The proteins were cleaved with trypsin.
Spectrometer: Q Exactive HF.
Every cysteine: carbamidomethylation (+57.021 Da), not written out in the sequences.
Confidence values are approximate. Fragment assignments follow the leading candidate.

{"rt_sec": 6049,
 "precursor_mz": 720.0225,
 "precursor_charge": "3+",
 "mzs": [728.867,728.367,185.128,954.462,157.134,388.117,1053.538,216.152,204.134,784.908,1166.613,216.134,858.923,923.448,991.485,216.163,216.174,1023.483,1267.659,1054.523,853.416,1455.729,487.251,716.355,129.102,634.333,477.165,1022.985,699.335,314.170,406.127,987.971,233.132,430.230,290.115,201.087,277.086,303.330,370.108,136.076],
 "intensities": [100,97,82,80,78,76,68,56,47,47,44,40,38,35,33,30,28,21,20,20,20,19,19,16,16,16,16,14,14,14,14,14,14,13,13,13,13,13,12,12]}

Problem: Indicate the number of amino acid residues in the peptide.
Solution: The peptide has 20 residues.

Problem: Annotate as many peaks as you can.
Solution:
204.134 → y2 +GK
430.230 → y4 +PE
487.251 → y5 +G
716.355 → y7 +QT
853.416 → y8 +H
954.462 → y9 +T
1053.538 → y10 +V
1166.613 → y11 +L
1267.659 → y12 +T
634.333 → y12++
1455.729 → y14 +GM
728.367 → y14++
784.908 → y15++ +L
1022.985 → y19++
185.128 → b2 +IA
314.170 → b3 +E
129.102 → y1-H2O
699.335 → y7-NH3
157.134 → a2
201.087 → AE internal
277.086 → EM[Oxidation] internal
290.115 → GMT internal
388.117 → EEM[Oxidation]-H2O internal
406.127 → EEM[Oxidation] internal
477.165 → AEEM[Oxidation] internal
728.867 → y14++ iso1
1023.483 → y19++ iso1

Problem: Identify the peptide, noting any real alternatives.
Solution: IAEEM[Oxidation]LGMTLVTHQTGPEGK
Chance of being right: 0.99
Next best: none in contention

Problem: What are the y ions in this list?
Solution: y2, y4, y5, y7, y8, y9, y10, y11, y12, y14, y15 and y19.

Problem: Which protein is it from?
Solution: Succinate--CoA ligase [ADP-forming] subunit beta (sucC, B9L5I6, Nautilia profundicola), residues 72 to 91.

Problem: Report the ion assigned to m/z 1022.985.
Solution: m/z 1022.985 is due to y19++, that is, the last 19 residues (AEEMLGMTLVTHQTGPEGK), charge 2+.

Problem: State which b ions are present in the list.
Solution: b2 and b3.